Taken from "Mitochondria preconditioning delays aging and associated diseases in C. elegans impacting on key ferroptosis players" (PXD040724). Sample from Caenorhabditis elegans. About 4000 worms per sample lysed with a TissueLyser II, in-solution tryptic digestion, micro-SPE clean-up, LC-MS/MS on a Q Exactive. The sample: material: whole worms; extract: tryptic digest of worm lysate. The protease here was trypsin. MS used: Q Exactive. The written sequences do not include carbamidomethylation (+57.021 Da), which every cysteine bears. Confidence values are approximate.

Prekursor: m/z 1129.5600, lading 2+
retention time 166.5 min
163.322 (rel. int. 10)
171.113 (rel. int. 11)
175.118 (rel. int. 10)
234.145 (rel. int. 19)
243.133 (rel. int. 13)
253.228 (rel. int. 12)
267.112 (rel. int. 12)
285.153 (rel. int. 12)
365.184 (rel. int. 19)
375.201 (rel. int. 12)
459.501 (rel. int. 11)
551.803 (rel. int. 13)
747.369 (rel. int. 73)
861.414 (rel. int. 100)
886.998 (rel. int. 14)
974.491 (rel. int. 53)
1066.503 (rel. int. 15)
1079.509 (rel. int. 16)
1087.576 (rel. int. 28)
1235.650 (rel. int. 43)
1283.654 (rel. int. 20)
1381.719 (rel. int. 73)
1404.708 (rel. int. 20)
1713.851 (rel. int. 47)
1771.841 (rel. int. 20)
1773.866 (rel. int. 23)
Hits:
1. AVANETGSFFFLINGPEVMSK	very likely
Modified residues: none
Chemical formula: C103H156N24O31S
Theoretical neutral mass: 2257.1089 Da
Intensity explained: 59%
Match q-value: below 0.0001
Protein's organism: Caenorhabditis elegans
Observed mass: 2257.105 Da
Residues the ladder does not order: A1-V2, A3-E5, T6-F9, G15-V18, S20-K21
Assignments: b2 (171.11); y2 (234.15); internal-VAN (285.15); y3 (365.18); y7 (747.37); y8 (861.41); y9 (974.49); y10 (1087.58); y12 (1381.72); y16 (1773.87)